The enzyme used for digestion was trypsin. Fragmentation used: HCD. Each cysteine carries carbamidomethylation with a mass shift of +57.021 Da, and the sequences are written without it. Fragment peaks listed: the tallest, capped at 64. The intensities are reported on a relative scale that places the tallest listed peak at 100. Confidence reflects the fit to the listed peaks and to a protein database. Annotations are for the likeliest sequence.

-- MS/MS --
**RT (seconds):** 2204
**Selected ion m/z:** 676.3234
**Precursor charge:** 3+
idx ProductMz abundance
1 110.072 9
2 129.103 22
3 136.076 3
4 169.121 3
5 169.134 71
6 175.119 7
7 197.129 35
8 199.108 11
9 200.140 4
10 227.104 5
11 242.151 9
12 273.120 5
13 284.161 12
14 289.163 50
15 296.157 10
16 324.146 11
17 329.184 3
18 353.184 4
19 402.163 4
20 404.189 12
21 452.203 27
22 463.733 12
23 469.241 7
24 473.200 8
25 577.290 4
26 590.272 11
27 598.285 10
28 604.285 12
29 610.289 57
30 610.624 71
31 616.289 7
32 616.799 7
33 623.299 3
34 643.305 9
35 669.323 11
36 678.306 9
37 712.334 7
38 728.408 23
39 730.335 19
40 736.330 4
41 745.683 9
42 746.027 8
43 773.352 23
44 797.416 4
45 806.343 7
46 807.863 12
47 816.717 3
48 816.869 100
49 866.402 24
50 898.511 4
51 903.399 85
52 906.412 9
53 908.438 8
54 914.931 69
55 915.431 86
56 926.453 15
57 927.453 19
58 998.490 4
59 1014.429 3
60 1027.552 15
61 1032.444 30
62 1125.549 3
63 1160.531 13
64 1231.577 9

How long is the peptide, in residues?
Its length is 19 residues.

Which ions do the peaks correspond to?
m/z 175.119: y_1
m/z 289.163: y_3
m/z 404.189: y_4
m/z 590.272: y_5
m/z 806.343: y_7
m/z 903.399: y_8
m/z 452.203: y_8^2
m/z 1032.444: y_9
m/z 1160.531: y_10
m/z 1231.577: y_11
m/z 616.289: y_11^2
m/z 773.352: y_14^2
m/z 816.869: y_15^2
m/z 866.402: y_16^2
m/z 914.931: y_17^2
m/z 610.289: y_17^3
m/z 199.108: b_2
m/z 296.157: b_3
m/z 1014.429: y_9-H2O
m/z 736.330: y_13-NH3^2
m/z 807.863: y_15-H2O^2
m/z 906.412: y_17-NH3^2
m/z 169.134: internal-VP-CO
m/z 197.129: internal-VP
m/z 200.140: internal-AK
m/z 227.104: internal-EP
m/z 273.120: internal-SGQ
m/z 284.161: internal-PVS
m/z 329.184: internal-EAK
m/z 402.163: internal-SGQE
m/z 469.241: internal-PVSGQ
m/z 598.285: internal-PVSGQE
m/z 610.624: y_17^3 13C
m/z 915.431: y_17^2 13C

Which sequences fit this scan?
- [+42.0106]-GVPVSGQEAKEPESWDGGR (99%)